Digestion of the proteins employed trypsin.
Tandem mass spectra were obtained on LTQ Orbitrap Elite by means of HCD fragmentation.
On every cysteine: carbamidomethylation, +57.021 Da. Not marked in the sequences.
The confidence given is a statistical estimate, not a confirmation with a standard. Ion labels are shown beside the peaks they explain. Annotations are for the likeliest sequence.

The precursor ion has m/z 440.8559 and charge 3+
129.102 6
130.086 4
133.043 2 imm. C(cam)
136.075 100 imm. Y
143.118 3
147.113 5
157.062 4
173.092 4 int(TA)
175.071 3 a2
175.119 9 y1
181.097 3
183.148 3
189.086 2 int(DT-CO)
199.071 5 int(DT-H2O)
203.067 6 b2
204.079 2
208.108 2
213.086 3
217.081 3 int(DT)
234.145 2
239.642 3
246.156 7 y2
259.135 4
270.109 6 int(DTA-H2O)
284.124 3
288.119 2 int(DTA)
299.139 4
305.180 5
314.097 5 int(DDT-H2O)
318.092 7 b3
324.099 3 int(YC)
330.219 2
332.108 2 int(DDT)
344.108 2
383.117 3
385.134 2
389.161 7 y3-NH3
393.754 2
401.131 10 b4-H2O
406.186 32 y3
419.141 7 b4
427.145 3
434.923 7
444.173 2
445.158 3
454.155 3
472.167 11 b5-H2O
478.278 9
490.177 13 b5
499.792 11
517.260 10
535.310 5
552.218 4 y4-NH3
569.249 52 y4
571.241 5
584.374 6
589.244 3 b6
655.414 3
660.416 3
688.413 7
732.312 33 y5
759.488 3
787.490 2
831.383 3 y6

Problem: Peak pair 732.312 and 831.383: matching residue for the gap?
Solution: The step is 99.071; valine (V) has residue mass 99.068 and matches it.

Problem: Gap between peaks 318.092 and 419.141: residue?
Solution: The peaks are 101.049 apart, matching threonine (T) with residue mass 101.048.

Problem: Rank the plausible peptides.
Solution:
1) SDDTAVYYCAR (confident, 99%)

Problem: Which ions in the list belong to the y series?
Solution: y1, y2, y3, y4, y5 and y6.

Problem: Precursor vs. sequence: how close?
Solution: Calculated m/z 440.8557 implies an error of +0.5 ppm.

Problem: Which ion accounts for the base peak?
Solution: At m/z 136.075 the ion is imm. Y, which denotes the immonium ion of tyrosine.

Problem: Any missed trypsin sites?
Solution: No missed sites.